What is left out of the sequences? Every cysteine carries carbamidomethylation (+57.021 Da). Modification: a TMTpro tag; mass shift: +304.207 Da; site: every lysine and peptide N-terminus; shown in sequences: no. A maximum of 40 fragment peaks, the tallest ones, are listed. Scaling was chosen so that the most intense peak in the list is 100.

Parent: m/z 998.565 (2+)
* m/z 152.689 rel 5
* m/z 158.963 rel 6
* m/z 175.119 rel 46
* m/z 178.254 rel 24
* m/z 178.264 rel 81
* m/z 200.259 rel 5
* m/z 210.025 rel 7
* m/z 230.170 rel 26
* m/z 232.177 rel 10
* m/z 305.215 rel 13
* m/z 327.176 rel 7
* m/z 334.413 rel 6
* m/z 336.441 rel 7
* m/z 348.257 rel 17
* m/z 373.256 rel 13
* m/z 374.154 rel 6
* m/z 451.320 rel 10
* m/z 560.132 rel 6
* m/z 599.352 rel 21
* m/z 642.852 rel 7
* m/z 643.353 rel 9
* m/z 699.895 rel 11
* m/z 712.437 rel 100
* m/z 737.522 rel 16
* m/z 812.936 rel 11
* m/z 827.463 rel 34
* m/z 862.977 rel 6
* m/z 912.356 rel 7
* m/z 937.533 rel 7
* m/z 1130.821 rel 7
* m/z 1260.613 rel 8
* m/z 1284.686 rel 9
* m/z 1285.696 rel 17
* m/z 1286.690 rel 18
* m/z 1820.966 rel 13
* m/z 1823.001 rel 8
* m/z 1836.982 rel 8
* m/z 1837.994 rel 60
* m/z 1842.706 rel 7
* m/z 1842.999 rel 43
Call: KMWDDLPEVVR
ID confidence: very high, 99%
Could also be: nothing close
Chemical formula: C78[13C]14H148N18[15N]4O24S
Calculated monoisotopic mass: 1995.1109 Da
Cleavages seen: 6 of 10
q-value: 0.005
Source protein: D-beta-hydroxybutyrate dehydrogenase, mitochondrial (Bdh1, Q80XN0)
Organism: Mus musculus
Residues the ladder does not order: M2-D4, P7-E8
Ion assignments:
175.119: y1
305.215: intact tag
373.256: y3
599.352: y5
642.852: b5²⁺
643.353: b5²⁺ isotope
712.437: y6
737.522: b1
827.463: y7
1284.686: b5

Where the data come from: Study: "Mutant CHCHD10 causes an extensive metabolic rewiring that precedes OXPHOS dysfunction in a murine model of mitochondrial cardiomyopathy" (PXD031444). This sample is of Mus musculus origin. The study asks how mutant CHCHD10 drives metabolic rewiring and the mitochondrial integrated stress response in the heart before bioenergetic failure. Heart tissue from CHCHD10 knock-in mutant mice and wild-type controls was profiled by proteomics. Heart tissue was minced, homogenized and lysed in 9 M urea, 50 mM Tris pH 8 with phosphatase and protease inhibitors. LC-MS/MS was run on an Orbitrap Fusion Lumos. Experimental condition: material: heart. The sample was digested using trypsin. Fragmentation by HCD; spectra measured on Orbitrap Fusion Lumos.